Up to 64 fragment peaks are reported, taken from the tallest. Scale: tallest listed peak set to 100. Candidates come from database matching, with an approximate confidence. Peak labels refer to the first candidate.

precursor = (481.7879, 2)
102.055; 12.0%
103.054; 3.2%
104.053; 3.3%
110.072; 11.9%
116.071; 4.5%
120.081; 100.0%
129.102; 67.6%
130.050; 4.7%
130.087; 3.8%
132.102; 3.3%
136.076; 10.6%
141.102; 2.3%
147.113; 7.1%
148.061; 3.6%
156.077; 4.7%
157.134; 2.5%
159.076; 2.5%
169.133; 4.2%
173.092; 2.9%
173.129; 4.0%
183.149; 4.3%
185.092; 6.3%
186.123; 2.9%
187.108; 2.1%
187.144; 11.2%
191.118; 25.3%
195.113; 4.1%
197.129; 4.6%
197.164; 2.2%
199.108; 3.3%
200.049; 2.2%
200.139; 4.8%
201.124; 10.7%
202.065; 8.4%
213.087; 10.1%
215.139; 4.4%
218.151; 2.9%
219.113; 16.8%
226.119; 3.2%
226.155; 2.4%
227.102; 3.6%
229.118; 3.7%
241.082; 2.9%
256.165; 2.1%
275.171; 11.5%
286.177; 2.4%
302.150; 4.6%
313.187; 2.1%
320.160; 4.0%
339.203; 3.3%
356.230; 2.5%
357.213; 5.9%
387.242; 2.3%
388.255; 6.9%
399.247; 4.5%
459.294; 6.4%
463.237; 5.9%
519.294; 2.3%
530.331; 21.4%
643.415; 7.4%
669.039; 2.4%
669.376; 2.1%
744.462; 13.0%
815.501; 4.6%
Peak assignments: 147.11 y1, 218.15 y2, 275.17 y3, 388.26 y4, 459.29 y5, 530.33 y6, 643.42 y7, 744.46 y8, 815.50 y9, 219.11 b2, 320.16 b3, 129.10 y1-H2O, 130.09 y1-NH3, 200.14 y2-H2O, 201.12 y2-NH3, 399.25 y9-H2O^2, 302.15 b3-H2O, 191.12 a2, 173.09 int(AT), 187.14 int(TI-CO), 197.13 int(TI-H2O), 215.14 int(TI), 256.17 int(IAA), 286.18 int(ATI), 313.19 int(AAIG), 357.21 int(ATIA), 120.08 immonium F
Putative IDs:
1. FATIAAIGAK (confidence 0.99)
PTMs: none; Molecular formula: C45H75N11O12; Mass error: +1.6 ppm; Intensity explained: 69%; Cleavages seen: 9 of 9; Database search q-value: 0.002; Neutral mass: 961.561 Da; Residues the ladder does not order: none

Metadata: Derived from Siniperca chuatsi. The study profiles the peptidome of Chouguiyu, a traditional fermented mandarin fish, after 0, 4 and 8 days of fermentation, with three samples per time point. It aims to identify ACE inhibitory peptides, their precursor proteins, and the microbes whose proteases may form them. Sample conditions: material: fermented fish (Chouguiyu); treatment: spontaneous fermentation; time: 8 days fermentation; extract: peptide extract (0.01 M HCl, ethanol deproteinised). The peptides were analyzed without enzymatic digestion. Run on Q Exactive HF, fragmented with HCD.